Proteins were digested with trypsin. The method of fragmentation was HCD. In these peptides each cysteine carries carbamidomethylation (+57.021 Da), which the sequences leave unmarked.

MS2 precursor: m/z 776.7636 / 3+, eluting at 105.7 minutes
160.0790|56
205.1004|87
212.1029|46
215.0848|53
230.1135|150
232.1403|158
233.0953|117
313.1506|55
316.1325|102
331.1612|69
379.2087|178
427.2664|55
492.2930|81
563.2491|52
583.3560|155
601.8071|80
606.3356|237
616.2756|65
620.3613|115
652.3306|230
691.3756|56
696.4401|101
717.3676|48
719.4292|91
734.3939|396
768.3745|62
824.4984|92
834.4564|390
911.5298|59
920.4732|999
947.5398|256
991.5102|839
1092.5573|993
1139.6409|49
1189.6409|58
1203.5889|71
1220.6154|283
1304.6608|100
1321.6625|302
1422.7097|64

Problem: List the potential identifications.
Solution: KQAVGVLQSLDNQIDVTTGTLK
Confidence: confident

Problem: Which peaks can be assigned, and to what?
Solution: 427.2664: b4; 583.3560: b6; 620.3613: y6; 691.3756: b13^2+; 696.4401: b7; 719.4292: y7; 824.4984: b8; 834.4564: y8; 911.5298: b9; 947.5398: y9; 1139.6409: b11; 1189.6409: y11; 1304.6608: y12
Looks chimeric with: MTTQTAWQNLFGR, 2+, precursor 777.38. Ions: 232.1403: y2; 233.0953: b2; 379.2087: y3; 492.2930: y4; 563.2491: b5; 606.3356: y5; 734.3939: y6; 920.4732: y7; 991.5102: y8; 1092.5573: y9; 1220.6154: y10; 1321.6625: y11; 1422.7097: y12